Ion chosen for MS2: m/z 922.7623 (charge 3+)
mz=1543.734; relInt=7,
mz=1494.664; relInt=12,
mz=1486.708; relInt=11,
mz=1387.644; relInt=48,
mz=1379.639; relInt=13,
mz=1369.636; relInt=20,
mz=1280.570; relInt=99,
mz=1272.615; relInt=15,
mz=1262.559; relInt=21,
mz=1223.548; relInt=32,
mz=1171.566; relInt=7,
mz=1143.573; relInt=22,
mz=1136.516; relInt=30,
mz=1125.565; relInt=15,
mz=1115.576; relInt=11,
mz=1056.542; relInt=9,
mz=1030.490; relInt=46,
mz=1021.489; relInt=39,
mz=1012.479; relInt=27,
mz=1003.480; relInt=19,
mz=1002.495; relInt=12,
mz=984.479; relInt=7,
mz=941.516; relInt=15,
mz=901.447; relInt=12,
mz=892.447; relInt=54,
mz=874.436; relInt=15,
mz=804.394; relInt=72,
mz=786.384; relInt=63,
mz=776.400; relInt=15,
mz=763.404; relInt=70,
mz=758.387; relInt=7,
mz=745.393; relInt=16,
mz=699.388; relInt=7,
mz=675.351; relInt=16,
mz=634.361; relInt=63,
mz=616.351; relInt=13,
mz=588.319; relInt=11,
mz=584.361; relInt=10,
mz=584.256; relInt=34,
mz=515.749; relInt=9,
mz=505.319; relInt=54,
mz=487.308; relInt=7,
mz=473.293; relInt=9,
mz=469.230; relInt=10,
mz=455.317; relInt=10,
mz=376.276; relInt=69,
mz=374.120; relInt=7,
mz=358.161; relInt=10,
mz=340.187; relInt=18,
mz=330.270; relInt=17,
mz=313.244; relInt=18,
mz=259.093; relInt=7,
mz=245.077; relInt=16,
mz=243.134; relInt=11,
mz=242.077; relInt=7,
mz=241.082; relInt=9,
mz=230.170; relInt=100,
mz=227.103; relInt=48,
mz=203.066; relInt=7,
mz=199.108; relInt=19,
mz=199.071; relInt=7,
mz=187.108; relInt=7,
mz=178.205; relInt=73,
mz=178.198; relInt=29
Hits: {"ESDDK[TMT6plex]PEIEDVGSDEEEEEK[TMT6plex]": "secure"}
Mods: a TMT 6/10/11-plex tag on K5 and a TMT 6/10/11-plex tag on K20
Molecular formula: C108[13C]8H182N24[15N]2O51
Calculated monoisotopic mass: 2765.2656 Da
Precursor mass error: -0.2 ppm
Share of listed intensity explained: 88%
Bonds covered: 15 of 19
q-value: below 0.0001
Protein: Heat shock protein HSP 90-alpha (Hsp90aa1, P07901)
Protein's organism: Mus musculus
Fragment annotation: 199.071 is b2-H2O | 199.108 is int. PE-CO | 203.066 is int. SD | 227.103 is int. PE | 230.170 is cleaved tag | 241.082 is int. EE-H2O | 243.134 is int. EI | 245.077 is int. ED | 259.093 is int. EE | 340.187 is int. PEI | 358.161 is int. IED | 374.120 is int. DEE | 376.276 is y1 | 455.317 is int. K[TMT6plex]P | 469.230 is int. PEIE | 473.293 is int. DK[TMT6plex] | 487.308 is y2-H2O | 505.319 is y2 | 515.749 is b7(2+) | 584.256 is int. PEIED | 584.361 is int. K[TMT6plex]PE | 588.319 is int. DDK[TMT6plex] | 616.351 is y3-H2O | 634.361 is y3 | 675.351 is int. SDDK[TMT6plex] | 699.388 is int. DK[TMT6plex]PE | 745.393 is y4-H2O | 763.404 is y4 | 776.400 is a5 | 786.384 is b5-H2O | 804.394 is b5 | 874.436 is y5-H2O | 892.447 is y5 | 901.447 is b6 | 1002.495 is a7 | 1003.480 is y6-H2O | 1012.479 is b7-H2O | 1021.489 is y6 | 1030.490 is b7 | 1115.576 is a8 | 1125.565 is b8-H2O | 1136.516 is y7 | 1143.573 is b8 | 1223.548 is y8 | 1262.559 is y9-H2O | 1272.615 is b9 | 1280.570 is y9 | 1369.636 is b10-H2O | 1379.639 is y10 | 1387.644 is b10 | 1486.708 is b11 | 1494.664 is y11 | 1543.734 is b12

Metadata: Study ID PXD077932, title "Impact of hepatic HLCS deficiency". This sample is of Mus musculus origin. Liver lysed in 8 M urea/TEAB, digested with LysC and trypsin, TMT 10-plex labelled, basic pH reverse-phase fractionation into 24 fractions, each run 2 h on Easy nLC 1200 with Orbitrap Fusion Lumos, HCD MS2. Sample conditions: run type: fraction series; material: liver; genotype: Hlcs floxed; time: 24 h fasted; tmt mix: eGFP-injected control and iCre-injected Hlcs liver knockout; fraction: 22. The peptides come from proteins digested with trypsin. Fragment spectra were generated by HCD and measured on Orbitrap Fusion Lumos.